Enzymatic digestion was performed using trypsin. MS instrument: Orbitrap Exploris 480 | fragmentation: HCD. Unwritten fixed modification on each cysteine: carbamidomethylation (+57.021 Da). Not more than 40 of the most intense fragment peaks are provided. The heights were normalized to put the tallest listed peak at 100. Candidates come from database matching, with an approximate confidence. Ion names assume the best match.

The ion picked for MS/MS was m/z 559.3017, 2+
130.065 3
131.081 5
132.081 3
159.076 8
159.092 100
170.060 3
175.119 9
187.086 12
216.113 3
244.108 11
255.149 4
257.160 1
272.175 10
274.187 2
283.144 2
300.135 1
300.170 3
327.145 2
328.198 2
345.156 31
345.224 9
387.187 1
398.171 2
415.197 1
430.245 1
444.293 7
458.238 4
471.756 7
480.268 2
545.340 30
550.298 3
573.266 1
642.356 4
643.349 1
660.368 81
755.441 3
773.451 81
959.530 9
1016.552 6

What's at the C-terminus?
That is arginine (R).

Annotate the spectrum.
* 131.081 = a2
* 159.076 = b2
* 159.092 = imm(W)
* 175.119 = y1
* 216.113 = internal GW-CO
* 244.108 = internal GW
* 257.160 = y2-NH3
* 272.175 = internal WL-CO
* 274.187 = y2
* 300.170 = internal WL
* 327.145 = b3-H2O
* 328.198 = y3-NH3
* 345.156 = b3
* 345.224 = y3
* 387.187 = internal DTVA
* 415.197 = internal WLD
* 430.245 = a4
* 444.293 = y4
* 458.238 = b4
* 471.756 = y8-NH3++
* 480.268 = y8++
* 545.340 = y5
* 550.298 = p-H2O++
* 573.266 = b5
* 642.356 = y6-H2O
* 660.368 = y6
* 755.441 = y7-H2O
* 773.451 = y7
* 959.530 = y8
* 1016.552 = y9

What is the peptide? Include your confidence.
TGWLDTVAVR (confidence 99%)

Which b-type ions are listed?
b2, b3, b4 and b5.

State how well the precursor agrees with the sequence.
Theoretical m/z 559.3037; mass error -3.5 ppm.

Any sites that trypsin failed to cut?
Count: 0.